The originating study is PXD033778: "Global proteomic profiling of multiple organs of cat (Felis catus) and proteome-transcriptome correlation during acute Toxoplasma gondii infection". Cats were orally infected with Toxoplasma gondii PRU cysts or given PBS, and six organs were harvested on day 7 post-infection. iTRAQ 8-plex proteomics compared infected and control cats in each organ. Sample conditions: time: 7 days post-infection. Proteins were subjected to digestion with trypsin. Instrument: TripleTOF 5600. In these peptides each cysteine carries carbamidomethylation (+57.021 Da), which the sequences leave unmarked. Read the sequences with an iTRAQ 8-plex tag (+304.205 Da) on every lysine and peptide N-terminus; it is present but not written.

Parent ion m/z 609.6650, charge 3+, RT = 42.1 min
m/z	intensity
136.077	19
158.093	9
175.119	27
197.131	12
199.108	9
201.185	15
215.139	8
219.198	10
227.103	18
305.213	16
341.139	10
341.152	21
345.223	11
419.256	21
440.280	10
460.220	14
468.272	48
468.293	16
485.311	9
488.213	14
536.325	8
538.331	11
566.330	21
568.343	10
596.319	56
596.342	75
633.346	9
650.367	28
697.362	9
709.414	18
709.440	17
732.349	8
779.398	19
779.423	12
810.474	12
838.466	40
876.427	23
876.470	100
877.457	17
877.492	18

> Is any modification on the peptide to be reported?
No, there is none to report.

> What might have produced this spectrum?
YQLEIPENFITR
Est. probability: 0.99

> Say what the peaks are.
876.470  y7
596.342  b2
468.272  b1
838.466  b4
650.367  y5
175.119  y1
136.077  Imm-Y
779.398  y6
227.103  internal PE
709.414  b3
305.213  tag ion
488.213  internal PENF
810.474  a4
197.131  internal IT-H2O
440.280  a1
568.343  a2
199.108  internal PE-CO
158.093  y1-NH3
633.346  y5-NH3
536.325  y4
215.139  internal IT

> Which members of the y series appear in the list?
y1, y4, y5, y6 and y7.

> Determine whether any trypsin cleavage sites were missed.
Count: 0.